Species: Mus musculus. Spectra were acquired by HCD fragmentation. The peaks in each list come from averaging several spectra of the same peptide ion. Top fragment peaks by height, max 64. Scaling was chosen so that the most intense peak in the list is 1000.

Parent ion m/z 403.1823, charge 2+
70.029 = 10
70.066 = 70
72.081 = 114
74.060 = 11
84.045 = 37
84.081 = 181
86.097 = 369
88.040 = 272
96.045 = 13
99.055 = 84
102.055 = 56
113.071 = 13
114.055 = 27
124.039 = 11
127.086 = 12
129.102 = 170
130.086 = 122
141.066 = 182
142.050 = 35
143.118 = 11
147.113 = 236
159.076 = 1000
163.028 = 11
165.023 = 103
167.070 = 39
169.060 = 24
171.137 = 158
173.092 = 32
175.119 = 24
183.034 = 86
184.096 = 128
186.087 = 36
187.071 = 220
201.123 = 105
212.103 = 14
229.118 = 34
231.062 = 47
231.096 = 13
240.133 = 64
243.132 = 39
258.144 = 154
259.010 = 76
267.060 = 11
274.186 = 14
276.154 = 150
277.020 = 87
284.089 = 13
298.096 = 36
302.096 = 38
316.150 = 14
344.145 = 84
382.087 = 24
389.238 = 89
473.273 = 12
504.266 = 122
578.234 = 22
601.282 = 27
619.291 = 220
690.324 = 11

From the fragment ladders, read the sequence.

The precursor ion (m/z 403.1823, charge 2+) has a neutral mass of 804.350 Da.

Starting from water plus a proton (19.018), the y series reads from the C-terminus:
y1 147.113: +128.095 = K
y2 276.154: +129.041 = E
y3 389.238: +113.084 = L/I
y4 504.266: +115.028 = D
y5 619.291: +115.025 = D
y6 690.324: +71.033 = A
Beyond the last y ion, up to the whole peptide (MH+): 115.03 = D

b series read N-terminus first; origin at a proton (1.007):
b? 187.071: +186.064 = possibly W, or A + D, or E + G (order not shown)
b? 302.096: +115.025 = D

The peptide comes out as DADDLEK, calculated mass 804.350 Da. The ladders do not distinguish L from I.

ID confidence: 99%
Peaks accounted for: 159.076 (a2); 86.097 (imm(L/I)); 88.040 (a1); 147.113 (y1); 187.071 (b2); 619.291 (y5); 84.081 (imm(K-NH3)); 129.102 (y1-H2O); 258.144 (y2-H2O); 276.154 (y2); 130.086 (y1-NH3); 504.266 (y4); 201.123 (DL-CO internal); 389.238 (y3); 344.145 (DDL internal); 102.055 (imm(E)); 231.062 (DD internal); 243.132 (LE internal); 302.096 (b3); 84.045 (imm(E-H2O)); 229.118 (DL internal); 601.282 (y5-H2O); 169.060 (b2-H2O); 284.089 (b3-H2O); 690.324 (y6)